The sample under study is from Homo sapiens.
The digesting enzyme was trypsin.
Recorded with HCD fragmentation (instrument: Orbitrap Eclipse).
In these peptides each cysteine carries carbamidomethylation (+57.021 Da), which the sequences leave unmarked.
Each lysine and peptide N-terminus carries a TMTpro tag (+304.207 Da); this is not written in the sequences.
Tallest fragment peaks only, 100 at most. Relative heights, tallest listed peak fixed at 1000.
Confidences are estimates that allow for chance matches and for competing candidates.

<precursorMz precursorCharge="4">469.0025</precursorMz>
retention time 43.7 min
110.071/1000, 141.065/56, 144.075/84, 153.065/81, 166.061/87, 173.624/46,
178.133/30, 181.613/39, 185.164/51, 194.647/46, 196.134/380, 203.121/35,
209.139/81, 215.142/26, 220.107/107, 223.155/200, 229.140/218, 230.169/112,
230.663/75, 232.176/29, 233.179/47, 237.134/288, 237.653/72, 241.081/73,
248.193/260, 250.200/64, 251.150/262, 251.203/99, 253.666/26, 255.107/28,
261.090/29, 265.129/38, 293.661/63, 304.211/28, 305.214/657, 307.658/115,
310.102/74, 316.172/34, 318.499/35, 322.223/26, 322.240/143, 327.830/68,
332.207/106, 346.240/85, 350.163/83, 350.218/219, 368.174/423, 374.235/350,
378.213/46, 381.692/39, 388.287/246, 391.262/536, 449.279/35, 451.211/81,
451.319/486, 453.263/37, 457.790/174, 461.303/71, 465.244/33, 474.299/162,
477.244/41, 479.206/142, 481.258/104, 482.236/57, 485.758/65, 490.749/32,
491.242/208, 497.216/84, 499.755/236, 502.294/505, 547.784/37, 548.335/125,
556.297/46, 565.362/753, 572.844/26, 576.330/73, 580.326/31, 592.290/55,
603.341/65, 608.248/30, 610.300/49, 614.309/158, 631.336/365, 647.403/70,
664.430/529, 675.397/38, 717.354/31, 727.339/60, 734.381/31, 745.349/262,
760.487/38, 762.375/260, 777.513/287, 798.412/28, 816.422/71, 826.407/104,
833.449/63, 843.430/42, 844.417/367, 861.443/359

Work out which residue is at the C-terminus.
Lysine, i.e. K.

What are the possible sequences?
S[+79.9663]QEMVHLVNK
Estimated confidence: very high

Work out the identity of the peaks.
110.071  imm. H
565.362  y2
305.214  intact tag
664.430  y3
502.294  b2-98
451.319  y1
368.174  internal-MVH
631.336  b3-98
861.443  b5-98
777.513  y4
762.375  b4-98
499.755  b6-98^2+
350.218  internal-VHL
457.790  y5^2+
548.335  y2-17
481.258  internal-MVHL
497.216  internal-EMVH
647.403  y3-17
556.297  b7-98^2+
760.487  y4-17
449.279  y5-17^2+
572.844  y7^2+

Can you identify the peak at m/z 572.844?
That's y7^2+ at m/z 572.844, in other words the last 7 residues (MVHLVNK), charge 2+.

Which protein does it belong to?
CD44 antigen (CD44, P16070), residues 706 to 715.